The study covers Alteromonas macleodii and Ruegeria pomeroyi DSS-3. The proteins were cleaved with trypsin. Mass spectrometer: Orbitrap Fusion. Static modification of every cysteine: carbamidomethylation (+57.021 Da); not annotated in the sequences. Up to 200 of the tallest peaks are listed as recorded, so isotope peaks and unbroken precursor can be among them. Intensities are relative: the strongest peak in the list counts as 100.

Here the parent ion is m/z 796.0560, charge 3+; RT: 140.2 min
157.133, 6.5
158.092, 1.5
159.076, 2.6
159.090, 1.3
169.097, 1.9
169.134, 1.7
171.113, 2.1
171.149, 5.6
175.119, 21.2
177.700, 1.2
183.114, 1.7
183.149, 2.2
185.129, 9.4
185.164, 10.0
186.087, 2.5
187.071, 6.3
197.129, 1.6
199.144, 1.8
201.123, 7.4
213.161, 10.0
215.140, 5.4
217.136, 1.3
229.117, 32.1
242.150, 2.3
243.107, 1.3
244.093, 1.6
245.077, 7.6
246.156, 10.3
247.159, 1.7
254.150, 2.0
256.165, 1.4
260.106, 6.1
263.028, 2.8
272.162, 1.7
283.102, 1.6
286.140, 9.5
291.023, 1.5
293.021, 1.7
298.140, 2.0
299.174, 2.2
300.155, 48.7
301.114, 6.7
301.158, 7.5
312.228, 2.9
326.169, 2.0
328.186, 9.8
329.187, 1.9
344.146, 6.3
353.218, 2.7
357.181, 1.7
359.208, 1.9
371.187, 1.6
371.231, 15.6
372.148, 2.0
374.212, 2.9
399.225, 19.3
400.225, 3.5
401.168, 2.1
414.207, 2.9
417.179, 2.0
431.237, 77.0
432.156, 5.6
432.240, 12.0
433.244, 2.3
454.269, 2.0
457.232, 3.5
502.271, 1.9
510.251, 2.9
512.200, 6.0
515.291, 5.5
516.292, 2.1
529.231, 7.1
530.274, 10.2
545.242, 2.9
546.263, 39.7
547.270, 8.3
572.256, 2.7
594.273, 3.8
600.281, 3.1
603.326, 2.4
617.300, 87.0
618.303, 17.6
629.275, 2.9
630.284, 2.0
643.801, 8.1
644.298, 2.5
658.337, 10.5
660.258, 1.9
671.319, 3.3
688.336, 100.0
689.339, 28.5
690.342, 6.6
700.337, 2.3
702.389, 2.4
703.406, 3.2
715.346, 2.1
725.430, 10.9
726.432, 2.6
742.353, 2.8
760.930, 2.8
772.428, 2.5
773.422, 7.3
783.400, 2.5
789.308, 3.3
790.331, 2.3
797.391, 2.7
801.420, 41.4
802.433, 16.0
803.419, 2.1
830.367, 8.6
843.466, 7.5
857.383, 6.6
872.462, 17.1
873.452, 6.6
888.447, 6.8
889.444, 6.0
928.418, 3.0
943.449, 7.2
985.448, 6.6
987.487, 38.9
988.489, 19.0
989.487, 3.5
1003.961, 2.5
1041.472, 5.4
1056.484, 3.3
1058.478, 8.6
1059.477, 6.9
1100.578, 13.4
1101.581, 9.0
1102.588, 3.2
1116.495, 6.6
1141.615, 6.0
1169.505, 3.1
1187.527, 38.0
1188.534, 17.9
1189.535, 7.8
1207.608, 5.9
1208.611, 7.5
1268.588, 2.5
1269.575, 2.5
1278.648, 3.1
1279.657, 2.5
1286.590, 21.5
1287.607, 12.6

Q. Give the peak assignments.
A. y1 +R = 175.119, y2 +A = 246.156, y3 +Q = 374.212, y4 +G = 431.237, y5 +D = 546.263, y6 +A = 617.300, y7 +A = 688.336, y8 +L = 801.420, y9 +A = 872.462, y10 +D = 987.487, y11 +I = 1100.578, b2 +LD = 229.117, b3 +A = 300.155, b4 +V = 399.225, b7 +MQG = 715.346, b8 +D = 830.367, b9 +L = 943.449, b10 +D = 1058.478, b11 +E = 1187.527, b12 +V = 1286.590, y1-NH3 = 158.092, y3-NH3 = 357.181, y4-NH3 = 414.207, y5-NH3 = 529.231, y6-NH3 = 600.281, y7-NH3 = 671.319, y8-H2O = 783.400, b10-NH3 = 1041.472, b11-H2O = 1169.505, b12-H2O = 1268.588, b12-NH3 = 1269.575, a2 = 201.123, a3 = 272.162, a4 = 371.231, internal-AL-CO = 157.133, internal-DA-CO = 159.076, internal-AV = 171.113, internal-AL = 185.129, internal-VI-CO = 185.164, internal-QG = 186.087, internal-DA = 187.071, internal-VI = 213.161, internal-ADG = 244.093, internal-DE = 245.077, internal-ALA = 256.165, internal-MQ = 260.106, internal-DAV = 286.140, internal-QGD = 301.114, internal-VID = 328.186, internal-DLD = 344.146, internal-ADGQ = 372.148, internal-GDLD = 401.168, internal-DAVM = 417.179, internal-MQGD = 432.156, internal-LDEV = 457.232, y2+i = 247.159, b3+i = 301.158, internal-VID+i = 329.187, b4+i = 400.225, y4+i = 432.240, y4+2i = 433.244, y5+i = 547.270, y6+i = 618.303, y7+i = 689.339, y7+2i = 690.342, y10+i = 988.489, y10+2i = 989.487, b10+i = 1059.477, y11+i = 1101.581, y11+2i = 1102.588, b11+i = 1188.534, b11+2i = 1189.535

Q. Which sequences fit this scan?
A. LDAVMQGDLDEVIDALAADGQAR
Assignment confidence: almost certain
Runners-up: none

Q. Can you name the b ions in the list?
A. b2, b3, b4, b7, b8, b9, b10, b11 and b12.

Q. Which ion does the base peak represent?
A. m/z: 688.336 | Ion: y7 | Description: the last 7 residues (AADGQAR), charge 1+